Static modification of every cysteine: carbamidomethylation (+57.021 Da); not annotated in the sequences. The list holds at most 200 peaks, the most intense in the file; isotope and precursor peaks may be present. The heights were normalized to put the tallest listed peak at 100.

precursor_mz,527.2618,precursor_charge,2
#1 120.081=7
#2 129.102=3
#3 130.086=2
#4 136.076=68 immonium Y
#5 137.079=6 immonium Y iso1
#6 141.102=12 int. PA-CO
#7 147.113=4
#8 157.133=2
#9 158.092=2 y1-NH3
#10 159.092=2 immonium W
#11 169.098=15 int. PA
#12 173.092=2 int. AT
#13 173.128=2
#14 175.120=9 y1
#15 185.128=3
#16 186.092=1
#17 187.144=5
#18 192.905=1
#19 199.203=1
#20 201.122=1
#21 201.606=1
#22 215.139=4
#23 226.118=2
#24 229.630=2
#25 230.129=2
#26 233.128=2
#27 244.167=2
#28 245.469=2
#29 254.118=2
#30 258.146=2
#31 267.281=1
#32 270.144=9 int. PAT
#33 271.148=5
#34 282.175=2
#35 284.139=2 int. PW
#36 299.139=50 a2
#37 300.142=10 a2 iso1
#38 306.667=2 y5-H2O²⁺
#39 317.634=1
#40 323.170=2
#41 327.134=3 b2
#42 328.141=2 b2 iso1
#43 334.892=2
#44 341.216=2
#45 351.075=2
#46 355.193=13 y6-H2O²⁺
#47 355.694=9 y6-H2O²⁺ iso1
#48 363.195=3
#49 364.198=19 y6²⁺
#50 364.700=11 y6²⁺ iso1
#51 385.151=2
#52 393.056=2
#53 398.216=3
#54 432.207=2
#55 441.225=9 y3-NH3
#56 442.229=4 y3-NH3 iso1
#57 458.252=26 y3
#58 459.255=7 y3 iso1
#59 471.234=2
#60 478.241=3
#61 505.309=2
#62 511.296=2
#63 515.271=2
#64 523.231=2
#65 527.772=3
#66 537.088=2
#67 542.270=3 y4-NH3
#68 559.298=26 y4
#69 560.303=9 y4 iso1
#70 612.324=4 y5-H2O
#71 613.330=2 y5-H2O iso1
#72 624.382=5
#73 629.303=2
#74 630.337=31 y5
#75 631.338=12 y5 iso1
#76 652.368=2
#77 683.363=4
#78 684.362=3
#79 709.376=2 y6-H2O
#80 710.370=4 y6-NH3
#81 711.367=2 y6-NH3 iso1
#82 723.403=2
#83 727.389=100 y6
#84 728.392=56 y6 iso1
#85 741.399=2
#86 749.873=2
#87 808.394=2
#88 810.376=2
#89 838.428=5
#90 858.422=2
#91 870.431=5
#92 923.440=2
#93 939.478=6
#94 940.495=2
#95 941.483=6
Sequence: YYPATPWR
ID confidence: almost certain
Modified residues: none | Molecular formula: C52H68N12O12 | Monoisotopic mass: 1052.5080 Da | Mass error: +1.0 ppm | Bonds covered: 5 of 7 | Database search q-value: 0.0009 | Protein: Voltage-dependent calcium channel subunit alpha-2/delta-2 (Cacna2d2, Q6PHS9) | Location: 262-269 | Taxon: Mus musculus

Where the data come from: The sample under study is from Mus musculus. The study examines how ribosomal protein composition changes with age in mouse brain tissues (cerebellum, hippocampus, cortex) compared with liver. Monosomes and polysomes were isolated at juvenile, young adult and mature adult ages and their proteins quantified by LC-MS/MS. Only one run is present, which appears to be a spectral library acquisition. Conditions of this sample: strain: CD-1 IGS. The digest was prepared with trypsin. Instrument of acquisition: Orbitrap Fusion.